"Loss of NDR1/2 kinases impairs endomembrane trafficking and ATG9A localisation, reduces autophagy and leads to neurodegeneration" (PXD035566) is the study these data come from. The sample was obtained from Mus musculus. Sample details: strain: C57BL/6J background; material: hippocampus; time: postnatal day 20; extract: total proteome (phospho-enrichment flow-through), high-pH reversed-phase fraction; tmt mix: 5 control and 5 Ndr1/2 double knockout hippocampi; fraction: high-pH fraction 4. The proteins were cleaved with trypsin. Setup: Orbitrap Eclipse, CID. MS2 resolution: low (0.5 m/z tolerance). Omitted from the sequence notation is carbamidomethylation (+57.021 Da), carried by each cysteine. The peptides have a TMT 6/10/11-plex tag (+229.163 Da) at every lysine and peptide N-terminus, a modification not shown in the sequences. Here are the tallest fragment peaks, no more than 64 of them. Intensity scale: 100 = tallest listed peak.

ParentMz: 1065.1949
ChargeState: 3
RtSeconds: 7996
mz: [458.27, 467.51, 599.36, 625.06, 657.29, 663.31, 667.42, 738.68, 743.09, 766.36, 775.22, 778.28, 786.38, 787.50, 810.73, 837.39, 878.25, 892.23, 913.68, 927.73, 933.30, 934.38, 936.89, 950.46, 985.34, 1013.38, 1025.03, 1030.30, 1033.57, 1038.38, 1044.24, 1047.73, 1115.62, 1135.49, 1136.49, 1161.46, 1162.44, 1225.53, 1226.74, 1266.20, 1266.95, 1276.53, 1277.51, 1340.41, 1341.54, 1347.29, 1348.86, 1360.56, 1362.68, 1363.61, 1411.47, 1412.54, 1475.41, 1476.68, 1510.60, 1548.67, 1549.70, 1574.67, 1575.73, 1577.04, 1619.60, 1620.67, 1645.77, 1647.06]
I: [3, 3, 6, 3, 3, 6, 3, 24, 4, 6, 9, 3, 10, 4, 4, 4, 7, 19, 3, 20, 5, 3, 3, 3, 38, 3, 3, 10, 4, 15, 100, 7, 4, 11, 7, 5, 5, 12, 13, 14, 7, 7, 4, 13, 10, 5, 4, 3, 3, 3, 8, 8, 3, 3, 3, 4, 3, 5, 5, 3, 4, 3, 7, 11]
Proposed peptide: VEQAEFSDLNLVAHAN[+0.9840]GGFSVDM[+15.9949]EVLR (prob. 0.98)
PTMs: deamidation on N16 and oxidation on M23 | Theoretical neutral mass: 3192.5600 Da | Error: +0.9 ppm | Matched intensity: 48% | Cleavages seen: 15 of 26 | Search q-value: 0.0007 | Organism: Mus musculus | Precursor neutral mass: 3192.563 Da
Labelled peaks:
ion	m/z
b2	458.27
b4	657.29
y5	663.31
y14(2+)	775.22
y6	778.28
b5	786.38
b5 isotope	787.50
b14(2+)	892.23
b15(2+)	927.73
b6	933.30
b6 isotope	934.38
b16(2+)	985.34
b17(2+)	1013.38
y19(2+)	1030.30
b19(2+)	1115.62
b8	1135.49
b8 isotope	1136.49
y11	1225.53
b22(2+)	1266.20
y12	1340.41
y12 isotope	1341.54
b10	1362.68
b10 isotope	1363.61
y13	1411.47
y13 isotope	1412.54
y14	1548.67
y14 isotope	1549.70
b12	1574.67
b12 isotope	1575.73
y15	1619.60
y15 isotope	1620.67
b13	1645.77